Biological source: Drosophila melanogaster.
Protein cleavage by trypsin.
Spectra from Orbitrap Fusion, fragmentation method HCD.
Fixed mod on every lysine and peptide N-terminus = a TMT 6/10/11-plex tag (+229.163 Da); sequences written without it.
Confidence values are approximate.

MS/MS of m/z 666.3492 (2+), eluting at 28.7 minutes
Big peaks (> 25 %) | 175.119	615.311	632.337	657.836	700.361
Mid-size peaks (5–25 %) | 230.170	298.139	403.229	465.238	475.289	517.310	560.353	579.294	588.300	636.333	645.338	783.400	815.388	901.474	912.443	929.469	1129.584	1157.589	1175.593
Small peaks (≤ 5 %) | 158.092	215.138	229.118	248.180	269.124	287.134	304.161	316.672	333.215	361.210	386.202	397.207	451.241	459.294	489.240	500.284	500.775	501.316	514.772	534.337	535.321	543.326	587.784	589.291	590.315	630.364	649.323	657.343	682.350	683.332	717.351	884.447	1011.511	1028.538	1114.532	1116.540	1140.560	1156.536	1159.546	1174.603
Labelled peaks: y1 at 175.119; y2 at 304.161; y3 at 403.229; y6 at 700.361; y7 at 815.388; b1 at 361.210; b2 at 517.310; b3 at 632.337; b6 at 929.469; b6^2 at 465.238; b7 at 1028.538; b7^2 at 514.772; b8 at 1157.589; b8^2 at 579.294; y1-NH3 at 158.092; y2-NH3 at 287.134; y3-NH3 at 386.202; y6-H2O at 682.350; y6-NH3 at 683.332; b2-NH3 at 500.284; b3-NH3 at 615.311; b5-NH3 at 783.400; b6-NH3 at 912.443; b7-NH3 at 1011.511; b8-NH3 at 1140.560; a1 at 333.215; a6 at 901.474; a8 at 1129.584; p-H2O^2 at 657.343; p-NH3^2 at 657.836; internal EV at 229.118; internal PAE at 298.139; internal PAEV at 397.207; intact tag at 230.170
Shortlist:
- MRDPAEVER - high
Mods: only the fixed ones | Chemical formula: C52[13C]4H95N16[15N]O18S | Share of listed intensity explained: 78% | Protein match: 7-methylguanosine phosphate-specific 5'-nucleotidase (cN-IIIB, Q9W197) | Residues: 29-37 | Precursor neutral mass: 1330.684 Da | Residues the ladder does not order: P4-E6